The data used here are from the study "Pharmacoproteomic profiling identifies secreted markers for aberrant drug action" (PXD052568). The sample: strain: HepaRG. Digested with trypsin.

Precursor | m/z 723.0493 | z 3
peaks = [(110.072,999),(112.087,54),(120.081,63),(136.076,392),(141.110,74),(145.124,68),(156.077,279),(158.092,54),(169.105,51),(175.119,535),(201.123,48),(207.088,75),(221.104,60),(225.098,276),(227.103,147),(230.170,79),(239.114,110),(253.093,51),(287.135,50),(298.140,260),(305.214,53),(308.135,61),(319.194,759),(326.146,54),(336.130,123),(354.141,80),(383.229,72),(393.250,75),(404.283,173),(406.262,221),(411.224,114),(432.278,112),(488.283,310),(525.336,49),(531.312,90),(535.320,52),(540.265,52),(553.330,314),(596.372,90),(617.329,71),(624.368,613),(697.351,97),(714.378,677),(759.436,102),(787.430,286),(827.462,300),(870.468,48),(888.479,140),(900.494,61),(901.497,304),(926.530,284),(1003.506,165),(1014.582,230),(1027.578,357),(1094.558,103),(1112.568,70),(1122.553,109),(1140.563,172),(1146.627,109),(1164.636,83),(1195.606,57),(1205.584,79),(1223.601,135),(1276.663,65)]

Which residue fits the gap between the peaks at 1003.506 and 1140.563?
Spacing 137.057 -> histidine (H), residue mass 137.059.

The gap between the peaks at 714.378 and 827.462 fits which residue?
The distance between the peaks is 113.084, which fits the residue mass of leucine or isoleucine (L/I), 113.084.

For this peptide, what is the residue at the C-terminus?
The residue is arginine (R).

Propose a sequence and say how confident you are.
{"(tmtpro)-TFAYTN(deam)HTVLPEALER": "99%"}

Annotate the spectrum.
immonium H = 110.072 | immonium R-NH3 = 112.087 | immonium F = 120.081 | immonium Y = 136.076 | y1-NH3 = 158.092 | y1 = 175.119 | int TV = 201.123 | int HT-H2O = 221.104 | int N(deam)H-CO = 225.098 | int PE = 227.103 | int HT = 239.114 | int N(deam)H = 253.093 | y2-NH3 = 287.135 | int PEA = 298.140 | cleaved tag = 305.214 | int TN(deam)H-H2O = 336.130 | int TN(deam)H = 354.141 | b1 = 406.262 | int LPEA = 411.224 | y4 = 488.283 | a2 = 525.336 | b2-H2O = 535.320 | int PEALE = 540.265 | b2 = 553.330 | a3 = 596.372 | y5 = 617.329 | b3 = 624.368 | y6-NH3 = 697.351 | y6 = 714.378 | a4 = 759.436 | b4 = 787.430 | y7 = 827.462 | b5-H2O = 870.468 | b5 = 888.479 | y8 = 926.530 | b6 = 1003.506 | y9 = 1027.578 | a7 = 1112.568 | b7-H2O = 1122.553 | b7 = 1140.563 | y10-H2O = 1146.627 | y10 = 1164.636 | b8-H2O = 1223.601

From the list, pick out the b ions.
b1, b2, b3, b4, b5, b6 and b7.

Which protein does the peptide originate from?
Glycogen phosphorylase, liver form (PYGL, P06737), residues 372 to 387.

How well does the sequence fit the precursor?
With a calculated m/z of 723.0500, the error comes to -1.0 ppm.

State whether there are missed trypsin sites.
Missed cleavages: none.